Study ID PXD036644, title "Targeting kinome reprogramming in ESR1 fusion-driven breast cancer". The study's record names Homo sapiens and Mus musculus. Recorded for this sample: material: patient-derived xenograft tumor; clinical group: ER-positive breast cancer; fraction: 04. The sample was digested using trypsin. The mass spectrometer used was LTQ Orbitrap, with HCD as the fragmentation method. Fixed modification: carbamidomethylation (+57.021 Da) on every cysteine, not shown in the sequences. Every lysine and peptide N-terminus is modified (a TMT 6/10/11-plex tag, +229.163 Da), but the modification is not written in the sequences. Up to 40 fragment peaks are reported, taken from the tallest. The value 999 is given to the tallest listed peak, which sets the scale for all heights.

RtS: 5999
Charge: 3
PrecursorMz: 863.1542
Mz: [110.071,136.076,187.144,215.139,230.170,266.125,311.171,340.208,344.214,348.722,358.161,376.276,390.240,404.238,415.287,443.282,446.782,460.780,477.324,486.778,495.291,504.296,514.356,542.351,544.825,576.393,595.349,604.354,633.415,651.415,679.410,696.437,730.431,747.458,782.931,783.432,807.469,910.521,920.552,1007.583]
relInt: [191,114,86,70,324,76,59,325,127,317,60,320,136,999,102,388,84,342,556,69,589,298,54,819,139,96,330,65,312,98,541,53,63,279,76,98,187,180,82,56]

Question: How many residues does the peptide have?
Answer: 19 residues in total.

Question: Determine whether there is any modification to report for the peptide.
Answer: Modifications to report: none.

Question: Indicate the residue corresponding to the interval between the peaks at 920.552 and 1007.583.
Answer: The gap equals 87.031 and corresponds to serine (S), which has a residue mass of 87.032.

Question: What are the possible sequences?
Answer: NVVHQLSVTLEDLYNGVTK
Confidence in the match: 0.99

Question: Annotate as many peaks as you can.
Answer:
404.238  b(5)^2+
542.351  b(3)
495.291  b(7)-18^2+
477.324  y(2)
679.410  b(4)
443.282  b(2)
460.780  b(6)^2+
595.349  b(9)-18^2+
340.208  b(4)^2+
230.170  cleaved tag
376.276  y(1)
633.415  y(4)
504.296  b(7)^2+
747.458  y(5)
110.071  H immonium
807.469  b(5)
910.521  y(6)
544.825  b(8)-18^2+
344.214  b(1)
136.076  Y immonium
415.287  a(2)
651.415  a(4)
783.432  b(12)^2+ 13C
576.393  y(3)
187.144  internal TL-28
920.552  b(6)
266.125  internal HQ
782.931  b(12)^2+
215.139  internal TL
604.354  b(9)^2+
730.431  y(5)-17
358.161  internal LED
1007.583  b(7)
514.356  a(3)

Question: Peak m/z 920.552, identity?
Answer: Identity of m/z 920.552: b(6) - the first 6 residues (NVVHQL), charge 1+.

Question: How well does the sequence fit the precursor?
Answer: Since the calculated m/z is 863.1547, the error works out to -0.6 ppm.

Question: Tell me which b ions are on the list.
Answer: b1, b2, b3, b4, b5, b6, b7, b9 and b12.